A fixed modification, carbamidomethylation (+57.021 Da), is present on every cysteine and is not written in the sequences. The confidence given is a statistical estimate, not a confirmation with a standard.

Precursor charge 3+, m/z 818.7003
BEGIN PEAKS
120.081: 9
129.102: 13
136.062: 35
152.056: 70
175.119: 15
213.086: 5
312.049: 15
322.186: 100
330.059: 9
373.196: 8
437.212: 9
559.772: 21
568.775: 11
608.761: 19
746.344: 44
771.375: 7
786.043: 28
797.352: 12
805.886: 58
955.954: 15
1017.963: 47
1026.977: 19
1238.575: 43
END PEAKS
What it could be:
#1 LPDNFRPPGEDFRS[+79.9663]PPDDFR | probable, 90%
Mods: phosphorylation on S14
Intensity explained: 66%
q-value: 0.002
Measured neutral mass: 2453.079 Da
Order not shown by the fragments: L1-D11, F12-R13, P15-D17
Assigned peaks: 120.081 = imm F, 175.119 = y1, 213.086 = internal PD, 322.186 = y2, 437.212 = y3, 559.772 = y9-H3PO4^2, 608.761 = y9^2, 746.344 = y6, 771.375 = b13^2, 786.043 = p-H3PO4^3, 805.886 = b14-H3PO4^2, 1017.963 = b18-H3PO4^2, 1238.575 = b11

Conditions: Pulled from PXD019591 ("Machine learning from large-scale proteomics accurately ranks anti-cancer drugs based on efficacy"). The sample analysed here came from Homo sapiens. Sample details: material: cancer cell line. Enzyme used for proteolysis: trypsin. Mass spectrometer: Q Exactive Plus.